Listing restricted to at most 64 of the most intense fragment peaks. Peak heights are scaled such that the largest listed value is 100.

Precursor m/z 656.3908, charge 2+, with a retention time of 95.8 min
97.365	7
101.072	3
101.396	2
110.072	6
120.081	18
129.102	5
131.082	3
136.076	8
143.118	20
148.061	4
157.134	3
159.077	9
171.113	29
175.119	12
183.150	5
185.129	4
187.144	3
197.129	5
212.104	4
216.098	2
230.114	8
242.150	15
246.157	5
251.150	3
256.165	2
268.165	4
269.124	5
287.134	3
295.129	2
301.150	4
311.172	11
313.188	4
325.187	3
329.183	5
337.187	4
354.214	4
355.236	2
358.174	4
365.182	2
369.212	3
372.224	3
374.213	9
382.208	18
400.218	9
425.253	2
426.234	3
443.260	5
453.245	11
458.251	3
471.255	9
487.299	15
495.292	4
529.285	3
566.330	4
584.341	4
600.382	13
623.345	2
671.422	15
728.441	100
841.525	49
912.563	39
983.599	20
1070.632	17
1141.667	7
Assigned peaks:
* 175.119 = y1 +R
* 246.157 = y2 +A
* 374.213 = y3 +Q
* 487.299 = y4 +L
* 600.382 = y5 +L
* 671.422 = y6 +A
* 728.441 = y7 +G
* 841.525 = y8 +L
* 912.563 = y9 +A
* 983.599 = y10 +A
* 1070.632 = y11 +S
* 1141.667 = y12 +A
* 171.113 = b2 +GL
* 242.150 = b3 +A
* 329.183 = b4 +S
* 400.218 = b5 +A
* 471.255 = b6 +A
* 584.341 = b7 +L
* 311.172 = b4-H2O
* 382.208 = b5-H2O
* 453.245 = b6-H2O
* 566.330 = b7-H2O
* 623.345 = b8-H2O
* 143.118 = a2
* 372.224 = a5
* 443.260 = a6
* 131.082 = internal AS-CO
* 157.134 = internal LA-CO
* 159.077 = internal AS
* 185.129 = internal LA
* 212.104 = internal ASA-H2O
* 230.114 = internal ASA
* 256.165 = internal AAL
* 301.150 = internal ASAA
* 313.188 = internal LQA
* 355.236 = internal LLQ
* 101.072 = Imm-Q
Possible sequences:
- GLASAALGALLQAR (99%)
Calculated mass: 1310.7670 Da | Precursor error: +0.0 ppm | Intensity explained: 81% | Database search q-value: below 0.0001 | From protein: CTP synthase (pyrG, A1B8D4) | Protein's organism: Paracoccus denitrificans

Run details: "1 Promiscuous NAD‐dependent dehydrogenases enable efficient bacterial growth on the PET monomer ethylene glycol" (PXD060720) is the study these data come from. Sample from Paracoccus denitrificans SD1. Experimental condition: material: cells. The protease here was trypsin. Fragmentation by HCD; spectra measured on Orbitrap Exploris 480.